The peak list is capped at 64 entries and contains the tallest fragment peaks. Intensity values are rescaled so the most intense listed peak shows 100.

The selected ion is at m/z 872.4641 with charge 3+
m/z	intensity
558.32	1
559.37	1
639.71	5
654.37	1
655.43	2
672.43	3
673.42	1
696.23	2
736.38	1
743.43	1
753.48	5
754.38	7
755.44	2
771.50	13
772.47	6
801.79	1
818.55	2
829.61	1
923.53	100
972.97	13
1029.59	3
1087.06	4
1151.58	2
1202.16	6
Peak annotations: y9 2+ at 639.71 | y10 2+ at 696.23 | y15 2+ at 972.97 | y17 2+ at 1087.06 | y18 2+ at 1151.58 | b6 at 672.43 | b7 at 771.50 | b7-NH3 at 754.38 | b6 iso1 at 673.42 | b7-NH3 iso1 at 755.44 | b7 iso1 at 772.47
Matches:
1. NVTEDLVPIEDIPDVHPDLQK(tmt) - fairly high
PTMs: a TMT 6/10/11-plex tag on K21
Formula: C113[13C]4H188N27[15N]O39
Precursor error: +0.4 ppm
Cleavages seen: 6 of 20
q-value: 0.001
Protein's organism: Homo sapiens
Neutral mass: 2614.370 Da

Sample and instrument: Source species: Homo sapiens. Sample details: run type: fraction series; strain: Jurkat; material: cells; health: T-cell acute lymphoblastic leukemia cell line; time: 4 hours; tmt channels: vehicle (DMSO) x3, ALV1 1 µM, ALV2 1 µM; fraction: 12. Proteolysis: trypsin. Instrument: Orbitrap Fusion Lumos (fragmentation by CID). The fragment scans are low resolution (about ±0.5 m/z).